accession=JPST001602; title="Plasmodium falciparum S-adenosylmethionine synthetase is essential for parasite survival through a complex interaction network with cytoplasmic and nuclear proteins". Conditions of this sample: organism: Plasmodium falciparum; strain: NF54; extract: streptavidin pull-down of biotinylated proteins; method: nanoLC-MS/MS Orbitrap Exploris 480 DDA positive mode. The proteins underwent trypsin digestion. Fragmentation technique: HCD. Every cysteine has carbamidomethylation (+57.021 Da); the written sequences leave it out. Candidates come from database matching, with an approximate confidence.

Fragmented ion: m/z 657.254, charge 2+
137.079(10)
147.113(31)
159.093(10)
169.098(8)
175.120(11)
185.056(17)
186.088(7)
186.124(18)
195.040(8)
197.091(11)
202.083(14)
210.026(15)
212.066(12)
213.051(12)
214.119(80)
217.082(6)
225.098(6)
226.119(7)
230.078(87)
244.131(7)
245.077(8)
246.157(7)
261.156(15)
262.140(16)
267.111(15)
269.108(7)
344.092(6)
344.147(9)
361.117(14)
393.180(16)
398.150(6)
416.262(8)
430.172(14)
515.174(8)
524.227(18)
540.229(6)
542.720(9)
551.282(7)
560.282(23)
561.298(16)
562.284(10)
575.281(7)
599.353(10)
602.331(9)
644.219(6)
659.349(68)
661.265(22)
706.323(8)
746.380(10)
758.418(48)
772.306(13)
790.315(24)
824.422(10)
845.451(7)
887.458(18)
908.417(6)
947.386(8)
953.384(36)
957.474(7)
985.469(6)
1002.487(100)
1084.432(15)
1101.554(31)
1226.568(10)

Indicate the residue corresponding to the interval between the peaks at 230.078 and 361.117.
Spacing 131.039 -> methionine (M), residue mass 131.040.

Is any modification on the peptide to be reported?
No, nothing to report.

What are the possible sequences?
DNMYEHMMDK 99%

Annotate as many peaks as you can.
147.113: y(1), 202.083: a(2), 212.066: b(2)-H2O, 213.051: b(2)-NH3, 230.078: b(2), 244.131: y(2)-H2O, 262.140: y(2), 344.092: b(3)-NH3, 361.117: b(3), 393.180: y(3), 398.150: internal EHM, 430.172: internal YEH, 515.174: internal HMMD, 524.227: y(4), 542.720: y(8)²⁺, 772.306: y(6)-H2O, 790.315: y(6), 953.384: y(7), 1084.432: y(8)
Likely interfering peptide: VNVDEVGGEALGR [z=2] - 175.120: y(1), 214.119: b(2), 416.262: y(4), 602.331: y(6), 659.349: y(7), 758.418: y(8), 887.458: y(9), 1002.487: y(10), 1101.554: y(11)